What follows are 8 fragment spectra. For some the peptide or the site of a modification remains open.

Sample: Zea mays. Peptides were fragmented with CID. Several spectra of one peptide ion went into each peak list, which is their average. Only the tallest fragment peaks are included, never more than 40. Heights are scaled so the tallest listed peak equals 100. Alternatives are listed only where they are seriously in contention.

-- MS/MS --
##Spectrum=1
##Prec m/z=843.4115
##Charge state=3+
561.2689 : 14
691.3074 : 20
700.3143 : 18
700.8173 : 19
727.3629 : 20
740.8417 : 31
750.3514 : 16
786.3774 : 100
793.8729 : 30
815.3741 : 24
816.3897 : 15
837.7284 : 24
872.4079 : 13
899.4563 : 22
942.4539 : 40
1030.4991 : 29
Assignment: KNENIQSQPSDASVMLPQHNYK
How sure: 90%
Could also be: none found
PTMs: none
Elemental formula: C107H170N32O37S
Monoisotopic mass: 2527.2125 Da
Backbone bonds with an ion: 7 of 21
Residues the ladder does not order: K1-Q6, S7-Q8, P9-S13, P17-Q18, H19-K22
Labelled peaks: y4 561.2689, b13-H2O 2+ 691.3074, b13 2+ 700.3143, b13 2+ 13C 700.8173, b6 727.3629, b14-H2O 2+ 740.8417, y6 786.3774, y14 2+ 793.8729, b15 2+ 815.3741, p-NH3 3+ 837.7284, y7 899.4563, b8 942.4539, y8 1030.4991

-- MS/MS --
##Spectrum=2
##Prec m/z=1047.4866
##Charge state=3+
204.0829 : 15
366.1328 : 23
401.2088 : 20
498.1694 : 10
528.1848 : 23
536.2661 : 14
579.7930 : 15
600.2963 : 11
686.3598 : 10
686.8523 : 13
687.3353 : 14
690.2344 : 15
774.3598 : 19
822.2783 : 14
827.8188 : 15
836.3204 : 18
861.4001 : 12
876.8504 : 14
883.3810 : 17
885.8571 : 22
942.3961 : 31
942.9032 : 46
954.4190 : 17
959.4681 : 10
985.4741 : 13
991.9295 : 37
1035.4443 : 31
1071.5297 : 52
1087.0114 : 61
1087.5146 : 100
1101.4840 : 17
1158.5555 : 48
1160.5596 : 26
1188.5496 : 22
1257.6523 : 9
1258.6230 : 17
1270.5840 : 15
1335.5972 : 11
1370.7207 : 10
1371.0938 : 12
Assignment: LFFHDC(cam)FVN(deam)GC(cam)DASVLVSPLSSSGAAPER
How sure: 90%
Could also be: none found
PTMs: carbamidomethylation on C6, deamidation on N9 and carbamidomethylation on C11
Elemental formula: C137H206N36O45S2
Monoisotopic mass: 3139.4379 Da
Backbone bonds with an ion: 11 of 28
Residues the ladder does not order: L1-F7, V8-S14, P19-L20, G24-A26, P27-R29
Labelled peaks: y3 401.2088, y11 2+ 536.2661, y12 2+ 579.7930, y6 600.2963, y7 687.3353, y8 774.3598, b14-NH3 2+ 827.8188, b14 2+ 836.3204, y9 861.4001, b15-H2O 2+ 876.8504, b15 2+ 885.8571, b16 2+ 942.3961, b16 2+ 13C 942.9032, b17 2+ 991.9295, b18 2+ 1035.4443, y11 1071.5297, y22 2+ 1087.5146, y12 1158.5555, y13 1257.6523, y14 1370.7207

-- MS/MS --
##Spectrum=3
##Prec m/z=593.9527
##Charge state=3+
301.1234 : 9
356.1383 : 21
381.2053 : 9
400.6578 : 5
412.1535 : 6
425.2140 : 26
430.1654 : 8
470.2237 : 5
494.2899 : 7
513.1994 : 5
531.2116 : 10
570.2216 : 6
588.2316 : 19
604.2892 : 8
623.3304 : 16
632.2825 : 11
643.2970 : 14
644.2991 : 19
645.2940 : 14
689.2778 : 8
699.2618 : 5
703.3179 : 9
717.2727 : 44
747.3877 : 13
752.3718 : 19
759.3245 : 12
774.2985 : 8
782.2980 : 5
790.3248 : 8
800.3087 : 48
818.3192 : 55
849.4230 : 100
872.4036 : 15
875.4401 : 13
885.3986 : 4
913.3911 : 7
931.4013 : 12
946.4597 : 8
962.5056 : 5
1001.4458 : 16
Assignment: HYETGETLPEEIYAK
How sure: 99%
Could also be: none found
PTMs: none
Elemental formula: C80H118N18O28
Monoisotopic mass: 1778.8363 Da
Backbone bonds with an ion: 11 of 14
Residues the ladder does not order: H1-Y2, Y13-K15
Labelled peaks: b2 301.1234, internal PEE 356.1383, y3 381.2053, b7-H2O 2+ 400.6578, b3-H2O 412.1535, y7 2+ 425.2140, b3 430.1654, y4 494.2899, b4-H2O 513.1994, b4 531.2116, b5-H2O 570.2216, b5 588.2316, y5 623.3304, internal PEEIY 632.2825, a6 689.2778, b6-H2O 699.2618, internal PEEIYA 703.3179, b6 717.2727, y6 752.3718, a7 790.3248, b7-H2O 800.3087, b7 818.3192, y7 849.4230, b8-H2O 913.3911, b8 931.4013, y8 962.5056

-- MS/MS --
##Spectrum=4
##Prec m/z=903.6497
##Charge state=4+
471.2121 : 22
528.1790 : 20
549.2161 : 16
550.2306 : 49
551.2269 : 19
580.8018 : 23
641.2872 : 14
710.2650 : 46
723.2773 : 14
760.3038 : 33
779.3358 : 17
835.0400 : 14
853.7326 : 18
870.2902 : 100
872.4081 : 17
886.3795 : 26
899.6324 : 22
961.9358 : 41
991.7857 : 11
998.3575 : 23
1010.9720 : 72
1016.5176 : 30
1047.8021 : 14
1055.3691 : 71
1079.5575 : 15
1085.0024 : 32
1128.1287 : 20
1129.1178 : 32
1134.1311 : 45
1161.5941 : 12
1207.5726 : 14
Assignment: IVMDDADVDQAVELAHQAVFFNQGQC(cam)C(cam)C(cam)AGSR
How sure: 60%
Could also be: something else (confidence 40%)
Labelled peaks: y9 2+ 528.1790, y5 550.2306, y5 13C 551.2269, y6 710.2650, b7 760.3038, y7 870.2902, y8 998.3575, b19 2+ 1010.9720, y9 1055.3691

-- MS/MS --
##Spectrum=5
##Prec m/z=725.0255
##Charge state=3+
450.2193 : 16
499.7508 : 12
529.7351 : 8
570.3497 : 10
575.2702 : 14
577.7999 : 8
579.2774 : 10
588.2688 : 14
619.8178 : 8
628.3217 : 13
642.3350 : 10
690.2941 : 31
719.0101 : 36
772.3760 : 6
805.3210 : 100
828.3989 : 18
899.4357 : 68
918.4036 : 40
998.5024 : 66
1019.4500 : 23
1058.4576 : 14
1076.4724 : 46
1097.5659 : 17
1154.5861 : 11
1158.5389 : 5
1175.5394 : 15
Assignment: KDELGVEGAVVGTLDDDADVR
How sure: 99%
Could also be: none found
PTMs: none
Elemental formula: C90H149N25O37
Monoisotopic mass: 2172.0546 Da
Backbone bonds with an ion: 10 of 20
Residues the ladder does not order: K1-V6, E7-G8, D17-R21
Labelled peaks: b9 2+ 450.2193, b10 2+ 499.7508, y10-H2O 2+ 529.7351, y5 575.2702, b12 2+ 577.7999, y11 2+ 588.2688, b13 2+ 628.3217, b6 642.3350, y6 690.2941, p-H2O 3+ 719.0101, y7 805.3210, b8 828.3989, b9 899.4357, y8 918.4036, b10 998.5024, y9 1019.4500, y10-H2O 1058.4576, y10 1076.4724, b11 1097.5659, b12 1154.5861, y11 1175.5394

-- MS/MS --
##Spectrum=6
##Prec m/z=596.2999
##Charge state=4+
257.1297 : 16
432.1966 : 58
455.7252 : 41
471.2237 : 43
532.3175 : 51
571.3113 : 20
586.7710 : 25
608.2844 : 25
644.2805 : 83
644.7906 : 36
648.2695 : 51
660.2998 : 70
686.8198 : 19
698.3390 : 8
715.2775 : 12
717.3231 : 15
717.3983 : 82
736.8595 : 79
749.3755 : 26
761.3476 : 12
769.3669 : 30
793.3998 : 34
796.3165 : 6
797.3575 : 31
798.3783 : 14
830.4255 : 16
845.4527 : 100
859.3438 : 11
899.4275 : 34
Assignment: HFFVEHLFDDLHQGQPLFR
How sure: 99%
Could also be: none found
PTMs: none
Elemental formula: C113H156N30O28
Monoisotopic mass: 2381.1705 Da
Backbone bonds with an ion: 9 of 18
Residues the ladder does not order: H1-F3, V4-E5, F8-D9, L11-H12, G14-Q15, P16-R19
Labelled peaks: b3 432.1966, b7 2+ 455.7252, y4 532.3175, b9 2+ 586.7710, b10 2+ 644.2805, b10 2+ 13C 644.7906, b5 660.2998, y6 717.3983, y12 2+ 736.8595, a6 769.3669, y13 2+ 793.3998, b6 797.3575, y7 845.4527

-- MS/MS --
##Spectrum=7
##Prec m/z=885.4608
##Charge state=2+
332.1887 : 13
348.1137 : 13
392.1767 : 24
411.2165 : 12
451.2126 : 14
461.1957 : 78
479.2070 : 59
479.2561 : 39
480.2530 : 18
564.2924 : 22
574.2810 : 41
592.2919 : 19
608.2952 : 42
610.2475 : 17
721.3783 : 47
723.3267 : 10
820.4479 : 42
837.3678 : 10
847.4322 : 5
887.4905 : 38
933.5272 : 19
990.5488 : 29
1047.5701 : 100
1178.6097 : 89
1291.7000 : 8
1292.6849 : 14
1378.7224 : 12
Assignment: IDYSIMGGLVIEFGQK
How sure: 99%
Could also be: none found
PTMs: none
Elemental formula: C81H128N18O24S
Monoisotopic mass: 1768.9070 Da
Backbone bonds with an ion: 11 of 15
Residues the ladder does not order: I1-Y3, G14-K16
Labelled peaks: y3 332.1887, b3 392.1767, a4 451.2126, b4-H2O 461.1957, b4 479.2070, y4 479.2561, y4 13C 480.2530, a5 564.2924, b5-H2O 574.2810, b5 592.2919, y5 608.2952, y6 721.3783, b6 723.3267, y7 820.4479, b8 837.3678, y8 933.5272, y9 990.5488, y10 1047.5701, y11 1178.6097, y12 1291.7000, y13 1378.7224

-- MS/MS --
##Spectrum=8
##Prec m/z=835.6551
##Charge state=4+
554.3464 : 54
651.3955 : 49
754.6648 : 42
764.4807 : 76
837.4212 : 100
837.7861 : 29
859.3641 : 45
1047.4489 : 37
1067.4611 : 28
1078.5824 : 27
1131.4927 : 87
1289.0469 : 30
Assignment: IVILDPLPGC(cam)PASSVC(cam)DEHVIGSFNDGDTVR
How sure: 60%
Could also be: something else (confidence 40%)
Labelled peaks: b5 554.3464, b6 651.3955, y21 3+ 754.6648, b7 764.4807, y24 3+ 859.3641, y19 2+ 1047.4489, y10 1067.4611, b10 1078.5824, y21 2+ 1131.4927